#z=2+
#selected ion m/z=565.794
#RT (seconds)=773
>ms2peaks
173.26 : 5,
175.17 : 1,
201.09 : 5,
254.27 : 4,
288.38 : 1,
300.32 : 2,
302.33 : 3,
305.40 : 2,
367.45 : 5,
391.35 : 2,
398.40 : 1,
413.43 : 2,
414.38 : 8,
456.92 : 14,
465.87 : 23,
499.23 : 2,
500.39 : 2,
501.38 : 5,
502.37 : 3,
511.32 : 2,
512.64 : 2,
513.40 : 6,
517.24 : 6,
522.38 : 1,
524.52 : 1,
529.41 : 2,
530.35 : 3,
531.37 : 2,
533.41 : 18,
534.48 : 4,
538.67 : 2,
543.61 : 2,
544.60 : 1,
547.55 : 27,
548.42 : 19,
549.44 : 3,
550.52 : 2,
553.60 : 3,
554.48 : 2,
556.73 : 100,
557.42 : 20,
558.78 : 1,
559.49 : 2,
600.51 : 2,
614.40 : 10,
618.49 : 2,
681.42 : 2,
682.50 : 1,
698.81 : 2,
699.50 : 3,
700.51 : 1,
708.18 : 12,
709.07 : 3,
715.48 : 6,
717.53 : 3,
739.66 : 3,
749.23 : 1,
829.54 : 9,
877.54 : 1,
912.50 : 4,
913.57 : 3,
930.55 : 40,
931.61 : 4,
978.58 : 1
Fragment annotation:
254.27 → y2 +TK[Label:13C(6)]
414.38 → y3 +C[Carbamidomethyl]
513.40 → y4 +V
614.40 → y5 +T
715.48 → y6 +T
829.54 → y7 +N
930.55 → y8 +T
465.87 → y8++
201.09 → b2 +SI
302.33 → b3 +T
517.24 → b5 +NT
717.53 → b7 +TV
978.58 → b9 +C[Carbamidomethyl]T
912.50 → y8-H2O
456.92 → y8-H2O++
500.39 → b5-NH3
600.51 → b6-H2O
699.50 → b7-H2O
173.26 → a2
556.73 → precursor-H2O++
931.61 → y8 isotope
Peptide call: SITNTTVC[Carbamidomethyl]TK[Label:13C(6)] (99%)
PTMs: carbamidomethylation on C8 and a heavy SILAC label on K10
Chemical formula: C39[13C]6H81N13O18S
Share of listed intensity explained: 59%
Bond coverage: 8 of 9
From protein: Splicing factor 1 (SF1, Q15637)
Position in protein: 272-281
Organism: Homo sapiens
Measured neutral mass: 1129.573 Da

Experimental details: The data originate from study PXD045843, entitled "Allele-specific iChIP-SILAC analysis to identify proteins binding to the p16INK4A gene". Species of origin: Homo sapiens. The sample: strain: HCT116; material: cells; treatment: anti-FLAG immunoprecipitation (iChIP of p16INK4A locus). Enzyme used for proteolysis: trypsin. Spectra were recorded on LTQ Orbitrap Velos using CID fragmentation. Fragments were measured at unit resolution, so match them within 0.5 m/z.